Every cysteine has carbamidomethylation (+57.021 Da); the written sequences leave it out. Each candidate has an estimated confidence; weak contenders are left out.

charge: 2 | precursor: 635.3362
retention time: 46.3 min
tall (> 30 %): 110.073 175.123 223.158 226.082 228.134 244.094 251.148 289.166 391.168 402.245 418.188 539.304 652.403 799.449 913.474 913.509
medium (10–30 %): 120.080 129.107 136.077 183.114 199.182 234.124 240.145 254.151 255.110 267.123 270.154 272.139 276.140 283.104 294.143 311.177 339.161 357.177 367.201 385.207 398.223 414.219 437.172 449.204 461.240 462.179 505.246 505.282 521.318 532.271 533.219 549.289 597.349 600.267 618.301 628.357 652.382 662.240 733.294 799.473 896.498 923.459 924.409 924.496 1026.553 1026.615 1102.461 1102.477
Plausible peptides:
1. ENLNFLHLNR (99%)
Molecular formula: C56H88N18O16
Mass error: -3.7 ppm
Intensity explained: 35%
Cleavages seen: 7 of 9
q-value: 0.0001
Source protein: ATPase family AAA domain-containing protein 2 (Atad2, Q8CDM1)
Organism: Mus musculus
Peak assignments: imm(H) = 110.07, imm(F) = 120.08, b2-18 = 226.08, b2 = 244.09, y2-17 = 272.14, y2 = 289.17, b3-18 = 339.16, b3 = 357.18, y3 = 402.25, y8-17(2+) = 505.28, y4 = 539.30, b5-18 = 600.27, y5 = 652.38, y6 = 799.45, y7 = 913.51

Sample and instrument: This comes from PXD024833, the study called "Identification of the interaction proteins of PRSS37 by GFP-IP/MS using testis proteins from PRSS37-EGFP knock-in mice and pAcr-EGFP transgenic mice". Organism of origin: Mus musculus. The study seeks interaction partners of the testis serine protease PRSS37. GFP immunoprecipitations from testis lysates of PRSS37-EGFP knock-in heterozygous mice (three) were compared with those from pAcr-EGFP transgenic mice (three), which served as negative controls for nonspecific binding to anti-GFP beads. Sample conditions: material: testis; genotype: PRSS37-EGFP knock-in heterozygous; extract: anti-GFP immunoprecipitation. Cleavage enzyme: trypsin. The mass spectrometer was TripleTOF 5600.